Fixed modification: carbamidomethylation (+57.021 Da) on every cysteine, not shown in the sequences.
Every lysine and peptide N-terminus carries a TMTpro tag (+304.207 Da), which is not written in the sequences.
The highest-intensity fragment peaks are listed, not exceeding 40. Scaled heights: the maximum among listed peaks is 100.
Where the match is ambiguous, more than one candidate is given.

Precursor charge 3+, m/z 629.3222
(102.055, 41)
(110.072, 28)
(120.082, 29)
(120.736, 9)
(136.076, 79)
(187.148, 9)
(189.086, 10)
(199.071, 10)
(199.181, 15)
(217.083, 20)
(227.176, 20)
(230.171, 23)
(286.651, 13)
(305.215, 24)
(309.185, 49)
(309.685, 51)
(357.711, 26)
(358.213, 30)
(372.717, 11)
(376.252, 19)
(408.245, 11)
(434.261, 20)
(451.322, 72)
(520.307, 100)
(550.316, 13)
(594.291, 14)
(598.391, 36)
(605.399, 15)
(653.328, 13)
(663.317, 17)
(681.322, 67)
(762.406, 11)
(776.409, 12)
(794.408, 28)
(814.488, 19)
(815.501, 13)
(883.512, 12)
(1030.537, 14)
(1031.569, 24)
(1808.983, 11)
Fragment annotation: y_1 451.322, y_2 598.391, b_1 434.261, b_2 594.291, b_3 681.322, b_4 794.408, y_3-NH3^2 372.717, b_3-H2O 663.317, a_3 653.328, imm(E) 102.055, imm(F) 120.082, imm(Y) 136.076, tag ion 305.215
ID: ECSLESDYFK
How sure: 99%
Mods: only the fixed ones; Theoretical neutral mass: 1884.9425 Da; Bond coverage: 6 of 9; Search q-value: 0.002; Residues whose order the peaks leave open: E5-Y8

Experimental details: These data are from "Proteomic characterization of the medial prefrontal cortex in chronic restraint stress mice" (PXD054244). Sampled organism(s): Mus musculus. The sample: material: medial prefrontal cortex. The digesting enzyme was trypsin. Instrument used: Orbitrap Fusion Lumos.